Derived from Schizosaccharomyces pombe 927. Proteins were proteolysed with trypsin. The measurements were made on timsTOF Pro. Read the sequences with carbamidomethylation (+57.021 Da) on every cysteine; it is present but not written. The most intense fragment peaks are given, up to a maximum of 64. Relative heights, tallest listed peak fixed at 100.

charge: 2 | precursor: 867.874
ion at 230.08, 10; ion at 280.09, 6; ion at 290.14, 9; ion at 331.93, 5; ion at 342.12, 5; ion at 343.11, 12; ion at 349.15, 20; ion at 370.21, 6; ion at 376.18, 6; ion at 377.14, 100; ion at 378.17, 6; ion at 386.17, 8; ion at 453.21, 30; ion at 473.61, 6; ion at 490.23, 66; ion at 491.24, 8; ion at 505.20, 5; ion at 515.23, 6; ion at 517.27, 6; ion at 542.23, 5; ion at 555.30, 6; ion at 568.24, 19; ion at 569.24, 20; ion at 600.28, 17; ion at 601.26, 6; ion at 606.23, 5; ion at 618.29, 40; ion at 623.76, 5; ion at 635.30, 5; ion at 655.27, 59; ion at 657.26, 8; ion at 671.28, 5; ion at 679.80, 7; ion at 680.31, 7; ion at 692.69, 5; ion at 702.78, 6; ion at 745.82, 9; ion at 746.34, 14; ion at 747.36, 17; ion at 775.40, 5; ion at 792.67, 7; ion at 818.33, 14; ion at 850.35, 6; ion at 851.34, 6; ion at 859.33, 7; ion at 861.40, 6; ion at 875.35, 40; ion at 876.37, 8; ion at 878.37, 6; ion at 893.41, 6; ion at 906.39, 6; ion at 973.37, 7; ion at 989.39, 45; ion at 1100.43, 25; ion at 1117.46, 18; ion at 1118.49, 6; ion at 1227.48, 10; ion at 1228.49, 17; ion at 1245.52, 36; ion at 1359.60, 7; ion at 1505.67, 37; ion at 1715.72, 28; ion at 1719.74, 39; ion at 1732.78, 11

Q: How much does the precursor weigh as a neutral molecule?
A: The m/z less the proton mass (1.00728), all multiplied by 2, is 1733.733 Da.

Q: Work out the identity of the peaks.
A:
mz,ion
290.14,y2 +DR
453.21,y3 +Y
568.24,y4 +D
655.27,y5 +S
818.33,y6 +Y
875.35,y7 +G
989.39,y8 +N
1117.46,y9 +Q
1245.52,y10 +Q
679.80,y11^2+ +L
1505.67,y12 +F
230.08,b2 +ND
377.14,b3 +F
490.23,b4 +L
618.29,b5 +Q
746.34,b6 +Q
1100.43,y9-17
1227.48,y10-18
1228.49,y10-17
671.28,y11-17^2+
600.28,b5-18
601.26,b5-17
349.15,a3
680.31,y11^2+ M+1

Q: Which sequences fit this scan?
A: NDFLQQNGYSDYDR (0.99)

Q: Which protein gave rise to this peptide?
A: V-type proton ATPase catalytic subunit A (vma1, P31406), residues 525 to 538.

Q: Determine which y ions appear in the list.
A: y2, y3, y4, y5, y6, y7, y8, y9, y10, y11 and y12.

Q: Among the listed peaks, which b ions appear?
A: b2, b3, b4, b5 and b6.